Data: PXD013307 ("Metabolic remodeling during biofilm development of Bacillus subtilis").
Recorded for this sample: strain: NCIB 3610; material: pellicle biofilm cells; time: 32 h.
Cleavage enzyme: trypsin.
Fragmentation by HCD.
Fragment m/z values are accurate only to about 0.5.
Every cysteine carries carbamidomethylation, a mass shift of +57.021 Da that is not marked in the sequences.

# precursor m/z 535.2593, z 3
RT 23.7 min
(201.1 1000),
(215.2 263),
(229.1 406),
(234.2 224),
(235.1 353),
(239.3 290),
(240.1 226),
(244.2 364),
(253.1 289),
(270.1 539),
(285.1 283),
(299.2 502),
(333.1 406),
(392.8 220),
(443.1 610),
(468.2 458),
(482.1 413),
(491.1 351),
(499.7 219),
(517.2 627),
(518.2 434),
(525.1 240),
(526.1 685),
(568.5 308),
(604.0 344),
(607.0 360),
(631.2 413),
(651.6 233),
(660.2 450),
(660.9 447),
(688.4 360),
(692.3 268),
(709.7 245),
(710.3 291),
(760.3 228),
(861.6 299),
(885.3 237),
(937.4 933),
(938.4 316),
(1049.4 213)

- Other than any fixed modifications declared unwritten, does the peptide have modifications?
  None.

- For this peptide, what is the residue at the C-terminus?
  Arginine (R).

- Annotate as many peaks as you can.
  631.2,y6
760.3,y7
861.6,y8
482.1,y9++
1049.4,y10
525.1,y10++
607.0,y11++
688.4,y12++
229.1,b2
651.6,b12++
285.1,y2-H2O
201.1,a2

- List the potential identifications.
  DLYYSTTESSGPKR - confident

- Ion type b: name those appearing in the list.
  b2 and b12.

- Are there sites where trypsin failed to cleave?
  1 skipped, after K13.